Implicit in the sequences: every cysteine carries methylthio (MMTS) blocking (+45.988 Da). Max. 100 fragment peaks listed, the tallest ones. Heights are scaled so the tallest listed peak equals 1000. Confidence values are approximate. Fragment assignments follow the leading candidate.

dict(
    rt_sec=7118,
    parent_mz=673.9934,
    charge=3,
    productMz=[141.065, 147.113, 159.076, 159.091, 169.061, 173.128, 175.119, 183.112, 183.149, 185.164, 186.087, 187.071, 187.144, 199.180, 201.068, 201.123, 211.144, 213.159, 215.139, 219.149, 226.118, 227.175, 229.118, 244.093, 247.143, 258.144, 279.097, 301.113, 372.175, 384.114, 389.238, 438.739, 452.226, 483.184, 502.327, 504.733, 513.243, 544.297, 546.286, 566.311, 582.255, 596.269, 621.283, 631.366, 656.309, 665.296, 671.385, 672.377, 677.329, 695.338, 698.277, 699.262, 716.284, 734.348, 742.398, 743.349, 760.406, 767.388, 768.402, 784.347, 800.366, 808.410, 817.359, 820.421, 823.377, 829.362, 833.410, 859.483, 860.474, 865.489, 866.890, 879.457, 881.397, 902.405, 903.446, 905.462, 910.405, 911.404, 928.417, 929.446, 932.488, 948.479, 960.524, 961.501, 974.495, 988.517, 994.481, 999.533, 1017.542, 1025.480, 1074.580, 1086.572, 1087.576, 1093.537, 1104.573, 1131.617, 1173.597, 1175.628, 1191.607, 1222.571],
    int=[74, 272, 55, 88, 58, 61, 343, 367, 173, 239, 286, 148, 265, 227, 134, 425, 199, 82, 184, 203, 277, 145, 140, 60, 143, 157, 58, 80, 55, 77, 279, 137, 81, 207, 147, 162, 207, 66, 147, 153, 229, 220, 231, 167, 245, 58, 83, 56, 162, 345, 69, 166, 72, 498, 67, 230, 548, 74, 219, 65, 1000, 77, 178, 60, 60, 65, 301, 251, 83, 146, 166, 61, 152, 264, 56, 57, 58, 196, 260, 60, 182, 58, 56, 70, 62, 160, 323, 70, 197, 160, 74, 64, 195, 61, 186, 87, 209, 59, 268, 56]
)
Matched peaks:
147.113,y(1)
169.061,b(2)-NH3
186.087,b(2)
258.144,y(2)-H2O
372.175,EEI internal
389.238,y(3)
502.327,y(4)
631.366,y(5)
698.277,b(7)-H2O
699.262,b(7)-NH3
716.284,b(7)
742.398,y(6)-H2O
760.406,y(6)
829.362,b(8)
859.483,y(7)
960.524,y(8)
999.533,y(9)-H2O
1017.542,y(9)
1086.572,y(10)-H2O
1104.573,y(10)
1173.597,y(11)-H2O
1191.607,y(11)
Putative peptide: ANTGEENISSGTVEEILEK
Conf.: 99%
Formula: C83H138N22O36 | Calculated monoisotopic mass: 2018.9644 Da | Error: -3.0 ppm | Bonds covered: 12 of 18 | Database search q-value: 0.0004 | Protein match: Sphingoid long chain base kinase 4 (LCB4, Q12246) | Position in protein: 200-218 | Protein's organism: Saccharomyces cerevisiae | Observed mass: 2018.958 Da | Residues whose order the peaks leave open: A1-N2, T3-N7, L17-E18

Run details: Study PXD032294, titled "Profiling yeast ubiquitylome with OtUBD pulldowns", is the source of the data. Species sampled: Saccharomyces cerevisiae. Yeast grown in YPD to mid-log phase and lysed by cryogrinding with NEM. Lysate was native or urea-denatured, then pulled down with OtUBD or control resin and eluted with glycine pH 2.5. Proteins were MMTS-alkylated, trypsin-digested and analysed by LC-MS/MS on a Q Exactive. Recorded for this sample: material: whole cell lysate, affinity pulldown eluate; medium: YPD; time: mid-exponential phase. Proteins were digested with trypsin. MS instrument: Q Exactive.